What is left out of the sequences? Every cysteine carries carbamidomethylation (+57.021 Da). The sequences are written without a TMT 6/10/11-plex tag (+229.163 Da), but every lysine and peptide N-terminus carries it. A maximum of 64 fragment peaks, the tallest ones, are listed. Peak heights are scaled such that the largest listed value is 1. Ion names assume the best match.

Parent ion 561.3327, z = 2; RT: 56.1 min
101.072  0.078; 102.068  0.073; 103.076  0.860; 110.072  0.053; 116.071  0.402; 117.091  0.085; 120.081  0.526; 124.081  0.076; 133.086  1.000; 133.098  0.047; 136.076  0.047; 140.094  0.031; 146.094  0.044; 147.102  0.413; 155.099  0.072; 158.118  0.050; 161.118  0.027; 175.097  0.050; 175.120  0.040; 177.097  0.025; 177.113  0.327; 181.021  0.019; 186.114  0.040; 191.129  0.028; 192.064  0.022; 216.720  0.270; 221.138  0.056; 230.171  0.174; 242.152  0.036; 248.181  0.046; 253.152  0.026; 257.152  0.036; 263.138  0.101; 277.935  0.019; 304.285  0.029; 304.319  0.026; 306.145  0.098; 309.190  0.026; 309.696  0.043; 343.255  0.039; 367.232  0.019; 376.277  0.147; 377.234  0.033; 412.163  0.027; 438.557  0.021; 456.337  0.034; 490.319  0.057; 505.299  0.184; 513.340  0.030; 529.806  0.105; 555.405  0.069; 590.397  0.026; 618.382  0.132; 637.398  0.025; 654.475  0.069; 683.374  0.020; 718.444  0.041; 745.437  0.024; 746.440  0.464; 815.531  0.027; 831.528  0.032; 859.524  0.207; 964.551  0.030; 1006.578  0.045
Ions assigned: 116.071 = y1 +P, 263.138 = y2 +F, 745.437 = y6, 377.234 = b1 +F, 505.299 = b2 +Q, 618.382 = b3 +L, 746.440 = b4 +Q, 859.524 = b5 +L, 1006.578 = b6 +F, 590.397 = a3, 718.444 = a4, 831.528 = a5, 101.072 = imm(Q), 120.081 = imm(F), 230.171 = whole tag
Match: FQLQLFP (95%)
Elemental formula: C53[13C]4H85N10[15N]O12; Cleavages seen: 6 of 6; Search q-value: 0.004

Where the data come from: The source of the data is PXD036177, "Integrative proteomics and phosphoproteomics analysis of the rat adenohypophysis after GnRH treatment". Origin (species): Rattus norvegicus. Experimental condition: material: adenohypophysis; multiplexed conditions: negative control and GnRH (gonadorelin) treated. The proteins had been digested by trypsin. Instrument used: Q Exactive HF. Fragmentation used: HCD.